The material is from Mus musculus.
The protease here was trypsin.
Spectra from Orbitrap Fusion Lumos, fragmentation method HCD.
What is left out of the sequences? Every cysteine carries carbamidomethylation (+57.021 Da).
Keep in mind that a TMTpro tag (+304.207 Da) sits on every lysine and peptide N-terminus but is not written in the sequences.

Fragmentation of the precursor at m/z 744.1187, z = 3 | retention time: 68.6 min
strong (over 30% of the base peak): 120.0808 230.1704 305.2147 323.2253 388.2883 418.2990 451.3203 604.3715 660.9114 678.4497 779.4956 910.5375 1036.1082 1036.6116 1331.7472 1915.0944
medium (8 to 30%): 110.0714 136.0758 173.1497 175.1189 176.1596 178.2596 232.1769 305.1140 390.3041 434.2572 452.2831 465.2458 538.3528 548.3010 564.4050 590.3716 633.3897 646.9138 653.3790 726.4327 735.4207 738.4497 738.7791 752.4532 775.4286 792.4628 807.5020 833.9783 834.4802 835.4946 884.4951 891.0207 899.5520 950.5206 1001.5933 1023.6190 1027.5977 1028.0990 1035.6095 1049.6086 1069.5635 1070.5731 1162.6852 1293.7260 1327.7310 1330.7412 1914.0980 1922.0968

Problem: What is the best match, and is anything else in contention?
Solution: ENLNKLMTNLK
P(correct): 99%

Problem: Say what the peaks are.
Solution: y(1) = 451.3203, y(2) = 564.4050, y(3) = 678.4497, y(4) = 779.4956, y(5) = 910.5375, y(6) = 1023.6190, b(1) = 434.2572, b(2) = 548.3010, b(4) = 775.4286, b(5)^2+ = 604.3715, b(6)^2+ = 660.9114, b(7)^2+ = 726.4327, b(9)^2+ = 833.9783, a(3) = 633.3897, precursor-NH3^3+ = 738.4497, cleaved tag = 305.2147, precursor-NH3^3+ isotope = 738.7791, b(9)^2+ isotope = 834.4802
Likely also present: IWMVDSK, charge 2, m/z 743.93; its peaks: y(2) = 538.3528, y(3) = 653.3790, b(3) = 735.4207, y(4) = 752.4532, y(6) = 1069.5635